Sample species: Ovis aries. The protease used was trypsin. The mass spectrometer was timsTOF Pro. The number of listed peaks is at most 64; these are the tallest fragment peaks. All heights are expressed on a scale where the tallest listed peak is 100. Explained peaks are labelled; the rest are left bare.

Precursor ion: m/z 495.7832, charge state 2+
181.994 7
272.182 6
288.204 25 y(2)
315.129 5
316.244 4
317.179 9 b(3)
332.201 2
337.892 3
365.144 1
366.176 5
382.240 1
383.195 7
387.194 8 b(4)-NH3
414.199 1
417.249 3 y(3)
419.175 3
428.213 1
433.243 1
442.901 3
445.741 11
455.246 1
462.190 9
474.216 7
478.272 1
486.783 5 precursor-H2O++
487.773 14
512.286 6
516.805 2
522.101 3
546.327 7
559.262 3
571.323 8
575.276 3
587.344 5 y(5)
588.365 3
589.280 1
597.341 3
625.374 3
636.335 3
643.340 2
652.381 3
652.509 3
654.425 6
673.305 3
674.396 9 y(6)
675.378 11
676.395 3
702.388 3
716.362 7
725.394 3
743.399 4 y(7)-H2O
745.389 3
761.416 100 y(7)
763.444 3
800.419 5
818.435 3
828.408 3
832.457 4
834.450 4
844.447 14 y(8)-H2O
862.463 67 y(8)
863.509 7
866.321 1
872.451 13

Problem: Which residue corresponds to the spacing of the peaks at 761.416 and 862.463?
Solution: Gap: 101.047 | Match: threonine (T) | Residue mass: 101.048

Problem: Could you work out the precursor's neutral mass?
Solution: 989.552 Da, where the mass equals 2 times (m/z − 1.00728).

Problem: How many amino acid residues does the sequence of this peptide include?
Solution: 9 residues long.

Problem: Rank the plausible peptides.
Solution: KTSSGLELR - 99%

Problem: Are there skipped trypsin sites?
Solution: 1, after K1.